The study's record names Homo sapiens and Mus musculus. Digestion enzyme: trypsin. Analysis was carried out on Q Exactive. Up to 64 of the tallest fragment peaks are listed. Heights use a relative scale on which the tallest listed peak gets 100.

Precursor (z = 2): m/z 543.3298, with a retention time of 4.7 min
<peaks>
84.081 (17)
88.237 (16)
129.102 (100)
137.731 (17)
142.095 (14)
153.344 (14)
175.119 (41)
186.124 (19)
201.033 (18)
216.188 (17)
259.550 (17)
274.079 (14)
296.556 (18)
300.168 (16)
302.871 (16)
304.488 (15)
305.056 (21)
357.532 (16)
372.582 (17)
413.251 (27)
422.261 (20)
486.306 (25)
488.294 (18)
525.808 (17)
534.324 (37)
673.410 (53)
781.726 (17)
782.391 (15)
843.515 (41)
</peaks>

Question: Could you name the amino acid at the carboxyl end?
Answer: Residue: arginine (R).

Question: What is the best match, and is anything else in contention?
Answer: GGKGLGKGGAKR (0.99)

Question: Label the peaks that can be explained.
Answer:
* 175.119 = y1
* 488.294 = y5
* 673.410 = y7
* 843.515 = y9
* 422.261 = y9++
* 486.306 = y10++
* 300.168 = b4
* 413.251 = b5
* 534.324 = precursor-H2O++
* 84.081 = imm(K-NH3)

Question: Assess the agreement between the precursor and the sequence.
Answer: The calculated m/z comes out at 543.3305, for an error of -1.4 ppm.

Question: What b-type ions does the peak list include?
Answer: b4 and b5.

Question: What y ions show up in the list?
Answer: y1, y5, y7, y9 and y10.